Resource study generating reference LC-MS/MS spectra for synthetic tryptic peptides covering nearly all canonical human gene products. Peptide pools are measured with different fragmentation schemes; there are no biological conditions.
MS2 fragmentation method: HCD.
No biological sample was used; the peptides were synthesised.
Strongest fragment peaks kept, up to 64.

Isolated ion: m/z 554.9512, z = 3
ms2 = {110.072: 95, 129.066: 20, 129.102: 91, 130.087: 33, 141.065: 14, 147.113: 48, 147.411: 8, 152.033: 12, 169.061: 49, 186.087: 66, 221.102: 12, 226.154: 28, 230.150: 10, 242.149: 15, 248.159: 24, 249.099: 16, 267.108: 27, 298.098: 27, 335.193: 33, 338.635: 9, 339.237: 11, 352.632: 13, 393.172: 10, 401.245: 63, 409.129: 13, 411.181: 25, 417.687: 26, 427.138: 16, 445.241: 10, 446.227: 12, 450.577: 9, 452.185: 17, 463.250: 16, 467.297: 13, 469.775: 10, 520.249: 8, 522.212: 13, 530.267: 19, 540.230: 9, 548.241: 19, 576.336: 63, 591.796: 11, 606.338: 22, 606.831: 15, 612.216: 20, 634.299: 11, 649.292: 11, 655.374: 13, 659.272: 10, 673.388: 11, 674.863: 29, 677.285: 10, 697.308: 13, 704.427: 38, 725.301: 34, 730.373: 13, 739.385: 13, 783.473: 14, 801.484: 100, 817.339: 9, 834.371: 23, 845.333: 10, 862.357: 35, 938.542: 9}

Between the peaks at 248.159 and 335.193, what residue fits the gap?
The gap is 87.034, which matches serine (S), residue mass 87.032.

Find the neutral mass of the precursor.
1661.832 Da, obtained as 3 × (m/z − 1.00728).

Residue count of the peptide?
Peptide length = 14 residues.

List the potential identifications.
GQEHC(+57.02)LHPKLQSTK
Match confidence: almost certain
Other contenders: none found

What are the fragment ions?
- imm. H, 110.072
- y1-H2O, 129.102
- y1-NH3, 130.087
- y1, 147.113
- b2-NH3, 169.061
- b2, 186.087
- internal-PK, 226.154
- y2-H2O, 230.150
- internal-LQ, 242.149
- y2, 248.159
- internal-EH-H2O, 249.099
- internal-EH, 267.108
- internal-HC(+57.02), 298.098
- y3, 335.193
- internal-PKL, 339.237
- y7^2, 401.245
- internal-EHC(+57.02)-H2O, 409.129
- internal-HC(+57.02)L, 411.181
- internal-EHC(+57.02), 427.138
- y4-H2O, 445.241
- y4-NH3, 446.227
- b4, 452.185
- y4, 463.250
- internal-PKLQ, 467.297
- y8^2, 469.775
- internal-HC(+57.02)LH, 548.241
- y5, 576.336
- b10-H2O^2, 591.796
- y10^2, 606.338
- b5, 612.216
- internal-PKLQST, 655.374
- y11^2, 674.863
- a6, 697.308
- y6, 704.427
- b6, 725.301
- y12-H2O^2, 730.373
- y12^2, 739.385
- y7-H2O, 783.473
- y7, 801.484
- a7, 834.371
- b7-NH3, 845.333
- b7, 862.357
- y8, 938.542